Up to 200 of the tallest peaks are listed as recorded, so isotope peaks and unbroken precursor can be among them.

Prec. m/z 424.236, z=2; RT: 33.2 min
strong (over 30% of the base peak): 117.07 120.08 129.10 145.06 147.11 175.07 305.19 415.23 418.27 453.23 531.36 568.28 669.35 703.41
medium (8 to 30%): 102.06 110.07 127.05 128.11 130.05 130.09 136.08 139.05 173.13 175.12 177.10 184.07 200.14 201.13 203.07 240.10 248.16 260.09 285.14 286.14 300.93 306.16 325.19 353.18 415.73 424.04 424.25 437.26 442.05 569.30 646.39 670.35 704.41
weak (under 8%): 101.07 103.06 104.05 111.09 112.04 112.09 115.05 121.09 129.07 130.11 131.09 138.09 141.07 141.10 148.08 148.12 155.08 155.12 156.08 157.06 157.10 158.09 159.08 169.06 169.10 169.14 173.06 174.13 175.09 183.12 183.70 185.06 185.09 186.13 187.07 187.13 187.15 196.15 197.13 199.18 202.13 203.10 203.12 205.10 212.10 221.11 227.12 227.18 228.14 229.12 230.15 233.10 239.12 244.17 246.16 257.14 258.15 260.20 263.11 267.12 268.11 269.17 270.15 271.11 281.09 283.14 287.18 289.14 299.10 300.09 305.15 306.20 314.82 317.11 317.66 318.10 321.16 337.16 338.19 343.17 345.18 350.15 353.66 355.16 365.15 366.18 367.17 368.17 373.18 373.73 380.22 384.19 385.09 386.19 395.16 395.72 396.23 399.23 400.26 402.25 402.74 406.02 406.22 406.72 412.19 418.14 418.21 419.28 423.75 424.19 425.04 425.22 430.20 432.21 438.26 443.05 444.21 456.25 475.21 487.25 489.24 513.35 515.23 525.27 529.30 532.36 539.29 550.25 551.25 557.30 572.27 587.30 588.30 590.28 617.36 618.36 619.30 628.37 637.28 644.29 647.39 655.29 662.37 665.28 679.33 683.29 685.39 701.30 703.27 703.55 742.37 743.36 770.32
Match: GSGDILGTK (99%)
PTMs: none; Molecular formula: C35H62N10O14; Monoisotopic mass: 846.4447 Da; Share of listed intensity explained: 43%; Bonds covered: 8 of 8; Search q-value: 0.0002; Measured neutral mass: 846.457 Da; Order not shown by the fragments: none
Peak annotations:
- 117.07: a2
- 127.05: b2-H2O
- 129.10: y1-H2O
- 130.09: y1-NH3
- 130.11: y1-H2O iso1
- 131.09: y1-NH3 iso1
- 141.07: int. GT-H2O
- 145.06: b2
- 147.11: y1
- 148.12: y1 iso1
- 159.08: int. GT
- 173.06: int. GD
- 184.07: b3-H2O
- 199.18: int. IL-CO
- 201.13: y4-NH3 2+
- 227.18: int. IL
- 229.12: int. DI
- 230.15: y2-H2O
- 248.16: y2
- 260.09: int. SGD
- 286.14: int. GDI
- 287.18: y3-H2O
- 299.10: b4-H2O
- 305.19: y3
- 317.11: b4
- 373.18: int. SGDI
- 395.72: y8 2+
- 396.23: y8 2+ iso1
- 399.23: int. GDIL
- 400.26: y4-H2O
- 412.19: b5-H2O
- 415.23: precursor-H2O 2+
- 415.73: precursor-H2O 2+ iso1
- 418.27: y4
- 419.28: y4 iso1
- 430.20: b5
- 513.35: y5-H2O
- 525.27: b6-H2O
- 531.36: y5
- 532.36: y5 iso1
- 646.39: y6
- 647.39: y6 iso1
- 685.39: y7-H2O
- 703.41: y7
- 704.41: y7 iso1

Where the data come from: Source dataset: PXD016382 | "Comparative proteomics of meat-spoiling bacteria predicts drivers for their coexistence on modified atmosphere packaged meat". The sample: material: bacterial cells; medium: meat simulation medium; time: exponential growth phase. Peptides were generated by digestion with trypsin. Tandem mass spectra were obtained on Q Exactive HF-X by means of HCD fragmentation.